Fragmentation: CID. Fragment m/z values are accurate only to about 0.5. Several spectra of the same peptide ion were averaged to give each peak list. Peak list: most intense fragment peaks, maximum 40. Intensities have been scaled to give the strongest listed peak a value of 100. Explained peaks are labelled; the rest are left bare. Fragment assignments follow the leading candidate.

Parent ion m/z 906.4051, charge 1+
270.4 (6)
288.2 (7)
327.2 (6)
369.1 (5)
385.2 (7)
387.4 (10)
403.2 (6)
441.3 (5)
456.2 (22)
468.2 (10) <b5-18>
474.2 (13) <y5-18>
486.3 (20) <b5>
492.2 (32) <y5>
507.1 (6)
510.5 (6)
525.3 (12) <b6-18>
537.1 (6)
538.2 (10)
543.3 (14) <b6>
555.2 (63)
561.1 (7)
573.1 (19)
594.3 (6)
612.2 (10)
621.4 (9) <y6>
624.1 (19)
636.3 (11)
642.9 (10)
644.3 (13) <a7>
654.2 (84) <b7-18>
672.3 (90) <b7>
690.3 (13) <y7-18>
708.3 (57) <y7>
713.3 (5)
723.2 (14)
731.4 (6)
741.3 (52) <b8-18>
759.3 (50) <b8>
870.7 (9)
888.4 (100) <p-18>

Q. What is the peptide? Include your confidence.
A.
1. VVSEAGESE [very strong]

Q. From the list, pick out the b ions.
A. b5, b6, b7 and b8.

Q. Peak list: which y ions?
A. y5, y6 and y7.

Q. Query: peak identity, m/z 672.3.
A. m/z 672.3 is labelled b7, which refers to the first 7 residues (VVSEAGE), charge 1+.

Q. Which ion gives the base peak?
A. m/z 888.4, ion p-18, the whole peptide after loss of water.